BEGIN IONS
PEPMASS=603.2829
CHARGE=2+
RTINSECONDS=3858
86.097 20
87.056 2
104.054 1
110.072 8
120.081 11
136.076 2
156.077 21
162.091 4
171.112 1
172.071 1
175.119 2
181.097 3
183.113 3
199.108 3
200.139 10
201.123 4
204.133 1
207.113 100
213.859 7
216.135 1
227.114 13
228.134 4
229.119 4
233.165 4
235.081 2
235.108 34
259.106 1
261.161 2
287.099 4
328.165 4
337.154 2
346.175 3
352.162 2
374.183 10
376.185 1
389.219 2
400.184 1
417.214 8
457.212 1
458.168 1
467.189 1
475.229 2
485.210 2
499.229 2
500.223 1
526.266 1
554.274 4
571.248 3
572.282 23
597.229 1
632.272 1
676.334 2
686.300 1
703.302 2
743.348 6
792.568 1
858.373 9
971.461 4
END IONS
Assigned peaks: 156.077 y1+ +H; 227.114 y2+ +A; 374.183 y3+ +F; 475.229 y4+ +T; 572.282 y5+ +P; 743.348 y7+ +GN; 858.373 y8+ +D; 971.461 y9+ +L; 235.108 b2+ +SF; 554.274 y5-H2O+; 207.113 a2+; 171.112 internal PT-CO; 172.071 internal GN; 181.097 internal PT-H2O; 199.108 internal PT; 201.123 internal LD-CO; 229.119 internal LD; 233.165 internal FL-CO; 261.161 internal FL; 287.099 internal DGN; 328.165 internal PTF-H2O; 346.175 internal PTF; 376.185 internal FLD; 400.184 internal LDGN; 417.214 internal PTFA; 86.097 immonium L/I; 87.056 immonium N; 110.072 immonium H; 120.081 immonium F
Candidates, best first:
1) SFLDGNPTFAH: very high, 99%
Modifications: none; Calculated monoisotopic mass: 1204.5513 Da; Precursor error: -0.0 ppm; Explained intensity: 83%; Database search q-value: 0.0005; Organism: Mus musculus; Measured neutral mass: 1204.551 Da

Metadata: The study's record names Bos taurus and Mus musculus. Recorded for this sample: material: retina serial section; section number: 2. Proteins were cut into peptides with trypsin. Precursors were fragmented using HCD; instrument: Q Exactive HF.